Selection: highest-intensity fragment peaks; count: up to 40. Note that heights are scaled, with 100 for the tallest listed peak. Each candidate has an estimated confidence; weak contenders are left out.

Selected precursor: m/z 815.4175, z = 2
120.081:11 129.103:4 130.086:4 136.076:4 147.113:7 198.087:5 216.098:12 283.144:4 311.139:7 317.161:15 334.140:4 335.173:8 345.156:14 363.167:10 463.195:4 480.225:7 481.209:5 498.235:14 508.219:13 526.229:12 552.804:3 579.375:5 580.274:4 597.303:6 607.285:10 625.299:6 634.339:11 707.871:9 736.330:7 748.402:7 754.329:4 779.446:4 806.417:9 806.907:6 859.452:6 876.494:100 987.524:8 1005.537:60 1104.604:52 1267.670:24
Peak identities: 147.113 is y1 +K, 779.446 is y6, 876.494 is y7 +P, 1005.537 is y8 +E, 1104.604 is y9 +V, 552.804 is y9 2+, 1267.670 is y10 +Y, 634.339 is y10 2+, 707.871 is y11 2+ +F, 216.098 is b3 +GGT, 363.167 is b4 +F, 526.229 is b5 +Y, 625.299 is b6 +V, 129.103 is y1-H2O, 130.086 is y1-NH3, 987.524 is y8-H2O, 198.087 is b3-H2O, 345.156 is b4-H2O, 508.219 is b5-H2O, 607.285 is b6-H2O, 736.330 is b7-H2O, 335.173 is a4, 498.235 is a5, 597.303 is a6, 806.417 is precursor-H2O 2+, 806.907 is precursor-NH3 2+, 283.144 is internal FY-CO, 311.139 is internal FY, 120.081 is immonium F, 136.076 is immonium Y
Possible sequences:
* GGTFYVEPAERYIK [high, 99%]
PTMs: none
Elemental formula: C76H112N18O22
Theoretical neutral mass: 1628.8199 Da
Mass error: +0.4 ppm
Bonds covered: 7 of 13
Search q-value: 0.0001

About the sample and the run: Conditions of this sample: run type: standard; material: synthetic tryptic peptide pool. Acquired on Orbitrap Fusion ETD with HCD. Sample: chemically synthesised peptides.